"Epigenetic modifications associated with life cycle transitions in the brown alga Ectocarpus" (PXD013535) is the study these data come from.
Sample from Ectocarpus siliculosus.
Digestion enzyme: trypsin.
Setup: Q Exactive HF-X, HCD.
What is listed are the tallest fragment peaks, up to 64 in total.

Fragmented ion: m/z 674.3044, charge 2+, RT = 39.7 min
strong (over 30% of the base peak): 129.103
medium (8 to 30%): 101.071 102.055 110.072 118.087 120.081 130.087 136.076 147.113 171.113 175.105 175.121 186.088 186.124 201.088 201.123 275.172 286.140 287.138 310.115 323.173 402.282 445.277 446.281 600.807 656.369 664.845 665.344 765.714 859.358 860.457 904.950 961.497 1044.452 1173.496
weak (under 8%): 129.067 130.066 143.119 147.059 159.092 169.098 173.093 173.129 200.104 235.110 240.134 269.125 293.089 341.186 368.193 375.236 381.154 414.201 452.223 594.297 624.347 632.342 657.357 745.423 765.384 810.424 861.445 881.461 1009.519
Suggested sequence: GKPSC[+71.0371]WEGGAEGV - speculative
Neutral mass: 1346.594 Da
Fragment assignments: 102.055 Imm-E, 118.087 y1, 159.092 Imm-W, 169.098 b2-17, 175.105 y2, 186.124 b2, 286.140 y3-18, 414.201 y5-18, 1044.452 b10, 1173.496 b11